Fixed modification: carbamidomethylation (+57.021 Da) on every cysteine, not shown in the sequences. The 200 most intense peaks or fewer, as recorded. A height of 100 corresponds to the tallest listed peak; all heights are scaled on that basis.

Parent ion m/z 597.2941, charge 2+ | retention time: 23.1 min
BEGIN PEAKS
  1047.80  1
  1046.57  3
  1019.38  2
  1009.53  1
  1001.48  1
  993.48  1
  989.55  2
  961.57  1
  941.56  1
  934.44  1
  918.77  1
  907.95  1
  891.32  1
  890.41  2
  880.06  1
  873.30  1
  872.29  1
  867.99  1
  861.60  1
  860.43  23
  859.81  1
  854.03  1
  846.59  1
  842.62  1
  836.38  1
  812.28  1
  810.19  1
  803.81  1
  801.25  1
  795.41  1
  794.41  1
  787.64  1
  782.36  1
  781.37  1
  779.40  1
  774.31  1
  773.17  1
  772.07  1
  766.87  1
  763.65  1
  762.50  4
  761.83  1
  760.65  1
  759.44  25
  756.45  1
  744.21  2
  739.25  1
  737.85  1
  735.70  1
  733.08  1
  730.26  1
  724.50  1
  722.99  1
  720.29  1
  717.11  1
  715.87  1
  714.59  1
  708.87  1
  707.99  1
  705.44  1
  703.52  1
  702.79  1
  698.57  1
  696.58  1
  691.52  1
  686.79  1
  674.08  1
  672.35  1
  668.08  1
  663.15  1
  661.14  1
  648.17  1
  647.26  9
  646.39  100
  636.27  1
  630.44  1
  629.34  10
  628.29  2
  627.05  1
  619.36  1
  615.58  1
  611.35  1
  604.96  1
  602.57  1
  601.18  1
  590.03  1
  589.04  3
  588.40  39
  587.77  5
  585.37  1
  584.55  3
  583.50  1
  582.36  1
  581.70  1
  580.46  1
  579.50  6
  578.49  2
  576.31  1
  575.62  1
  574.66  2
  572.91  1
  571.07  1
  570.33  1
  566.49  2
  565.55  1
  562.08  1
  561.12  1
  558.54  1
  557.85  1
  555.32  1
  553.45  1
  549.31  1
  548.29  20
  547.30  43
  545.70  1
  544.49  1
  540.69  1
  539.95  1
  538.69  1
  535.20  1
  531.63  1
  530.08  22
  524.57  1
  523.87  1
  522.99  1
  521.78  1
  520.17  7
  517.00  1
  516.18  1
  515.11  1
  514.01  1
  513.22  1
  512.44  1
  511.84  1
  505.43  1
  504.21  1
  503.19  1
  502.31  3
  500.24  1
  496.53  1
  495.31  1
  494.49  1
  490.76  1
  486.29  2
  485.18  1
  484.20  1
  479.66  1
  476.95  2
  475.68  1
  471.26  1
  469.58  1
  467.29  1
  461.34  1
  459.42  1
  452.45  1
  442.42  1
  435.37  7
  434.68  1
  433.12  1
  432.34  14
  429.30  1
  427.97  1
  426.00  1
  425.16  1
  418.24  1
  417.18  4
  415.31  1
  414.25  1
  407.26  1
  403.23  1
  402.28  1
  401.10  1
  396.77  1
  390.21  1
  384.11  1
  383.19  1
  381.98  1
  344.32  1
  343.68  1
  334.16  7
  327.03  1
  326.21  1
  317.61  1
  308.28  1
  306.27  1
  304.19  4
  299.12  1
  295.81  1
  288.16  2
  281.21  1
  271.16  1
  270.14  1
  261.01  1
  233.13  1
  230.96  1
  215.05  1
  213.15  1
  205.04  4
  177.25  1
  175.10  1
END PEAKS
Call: FGETIVDQER (0.99)
Calculated monoisotopic mass: 1192.5724 Da
Matched intensity: 63%
Cleavages seen: 8 of 9
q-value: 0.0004
Fragment assignments: 304.19 = y2 +ER, 432.34 = y3 +Q, 547.30 = y4 +D, 646.39 = y5 +V, 759.44 = y6 +I, 860.43 = y7 +T, 989.55 = y8 +E, 1046.57 = y9 +G, 205.04 = b2 +FG, 334.16 = b3 +E, 435.37 = b4 +T, 762.50 = b7 +IVD, 486.29 = y8-H2O^2+, 417.18 = b4-H2O, 629.34 = b6-H2O or y5-NH3, 588.40 = p-H2O^2+, 418.24 = b4-H2O 13C, 647.26 = y5 13C, 763.65 = b7 13C, 861.60 = y7 13C

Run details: The study's record names Acetobacterium wieringae and Anaerotignum neopropionicum DSM 3847. Sample details: strain: Acetobacterium wieringae strain JM + Anaerotignum neopropionicum DSM 3847; material: cell pellet; treatment: carbon monoxide with 20 mM acetate; medium: basal medium with 1 mM formate, 0.1 g/L yeast extract, 20 mM acetate, CO/N2/CO2 (50:30:20) headspace; time: day 15; extract: SDS lysate, in-gel trypsin digest; fraction: gel slice 2. Digestion: trypsin. For these measurements the instrument was LTQ Orbitrap and fragmentation was done by CID. Fragment tolerance: 0.5 m/z.